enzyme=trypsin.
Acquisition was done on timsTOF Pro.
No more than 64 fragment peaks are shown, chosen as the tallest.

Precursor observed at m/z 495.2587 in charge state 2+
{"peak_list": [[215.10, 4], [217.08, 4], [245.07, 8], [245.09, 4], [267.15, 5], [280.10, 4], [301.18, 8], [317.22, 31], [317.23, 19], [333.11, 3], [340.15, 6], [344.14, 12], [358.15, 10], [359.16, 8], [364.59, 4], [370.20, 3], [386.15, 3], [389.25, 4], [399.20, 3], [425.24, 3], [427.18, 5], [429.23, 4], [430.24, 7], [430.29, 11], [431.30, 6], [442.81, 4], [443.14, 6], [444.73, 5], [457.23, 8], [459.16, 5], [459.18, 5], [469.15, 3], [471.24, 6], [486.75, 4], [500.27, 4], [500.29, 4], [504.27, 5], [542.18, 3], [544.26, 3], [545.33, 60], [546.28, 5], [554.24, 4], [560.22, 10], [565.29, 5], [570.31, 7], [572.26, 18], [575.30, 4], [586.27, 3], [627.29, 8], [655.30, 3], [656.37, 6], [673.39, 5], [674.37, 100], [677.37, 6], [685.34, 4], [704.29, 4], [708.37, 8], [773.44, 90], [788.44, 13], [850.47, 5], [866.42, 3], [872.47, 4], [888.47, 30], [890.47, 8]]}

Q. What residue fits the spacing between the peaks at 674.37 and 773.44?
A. For a gap of 99.07, the match is valine (V), with residue mass 99.07.

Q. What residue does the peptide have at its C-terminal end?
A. Lysine [K].

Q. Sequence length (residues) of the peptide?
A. Residues: 9.

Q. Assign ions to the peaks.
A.
* 215.10 = DV internal
* 217.08 = b2
* 245.07 = Q[Deamidated]D internal
* 317.22 = y3
* 344.14 = DVQ[Deamidated] internal
* 427.18 = b4-H2O
* 430.29 = y4
* 444.73 = y8^2
* 471.24 = Q[Deamidated]DII internal
* 486.75 = p-NH3^2
* 545.33 = y5
* 560.22 = b5
* 655.30 = b6-H2O
* 656.37 = y6-H2O
* 674.37 = y6
* 773.44 = y7
* 888.47 = y8

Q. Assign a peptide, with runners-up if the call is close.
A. TDVQ[Deamidated]DIIGK
Confidence in the match: confident, 99%

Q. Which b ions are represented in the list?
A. b2 and b5.

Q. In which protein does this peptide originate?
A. TonB-dependent outer membrane receptor ChvT (chvT, A0A0H3CCA6), residues 931 to 939.

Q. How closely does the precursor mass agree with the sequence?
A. The m/z calculates to 495.2611, so the error is -4.9 ppm.